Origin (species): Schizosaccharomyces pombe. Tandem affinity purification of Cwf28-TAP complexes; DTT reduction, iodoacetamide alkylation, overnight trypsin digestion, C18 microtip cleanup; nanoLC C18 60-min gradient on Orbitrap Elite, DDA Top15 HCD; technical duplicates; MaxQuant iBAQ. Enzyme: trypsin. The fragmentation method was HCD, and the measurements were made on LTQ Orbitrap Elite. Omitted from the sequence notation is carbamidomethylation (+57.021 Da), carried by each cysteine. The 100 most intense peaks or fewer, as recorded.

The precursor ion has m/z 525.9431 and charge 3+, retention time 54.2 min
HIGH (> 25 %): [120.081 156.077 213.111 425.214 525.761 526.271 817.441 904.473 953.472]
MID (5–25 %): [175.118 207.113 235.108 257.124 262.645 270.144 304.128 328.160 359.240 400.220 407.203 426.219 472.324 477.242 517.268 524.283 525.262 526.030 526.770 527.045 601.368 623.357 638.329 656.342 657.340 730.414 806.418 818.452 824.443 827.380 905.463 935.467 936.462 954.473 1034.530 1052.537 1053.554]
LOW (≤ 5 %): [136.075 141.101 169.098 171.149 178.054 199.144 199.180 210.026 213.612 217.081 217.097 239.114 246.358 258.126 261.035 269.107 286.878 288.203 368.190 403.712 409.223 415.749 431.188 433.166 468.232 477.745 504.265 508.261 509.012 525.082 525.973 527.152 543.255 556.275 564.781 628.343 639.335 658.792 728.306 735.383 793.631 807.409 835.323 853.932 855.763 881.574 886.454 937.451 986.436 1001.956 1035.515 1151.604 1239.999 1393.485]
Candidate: EYLHLPAEVVPATH
Certainty: 0.99
Formula: C73H110N18O21; Calculated mass: 1574.8093 Da; Precursor error: -1.2 ppm; Explained intensity: 48%; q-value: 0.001; Neutral mass: 1574.807 Da; Termini: one end was not made by the enzyme; Residues whose order the peaks leave open: E1-H4, P6-E8
Ions assigned:
ion	m/z
imm Y	136.075
PA-CO internal	141.101
y1	156.077
PA internal	169.098
VV-CO internal	171.149
VV internal	199.144
y4²⁺	213.111
y4²⁺ isotope	213.612
y2-H2O	239.114
y2	257.124
y2 isotope	258.126
y5²⁺	262.645
PAT internal	270.144
y3	328.160
b6-H2O²⁺	368.190
b7-H2O²⁺	403.712
y4-H2O	407.203
y4	425.214
y4 isotope	426.219
b8-H2O²⁺	468.232
b8²⁺	477.242
b8²⁺ isotope	477.745
y5	524.283
b4	543.255
y6	623.357
a5	628.343
b5-H2O	638.329
b5-H2O isotope	639.335
b5	656.342
b5 isotope	657.340
b6-H2O	735.383
b7-H2O	806.418
b8-H2O	935.467
b8-H2O isotope	936.462
b8	953.472
b8 isotope	954.473
b9-H2O	1034.530
b9	1052.537
b10	1151.604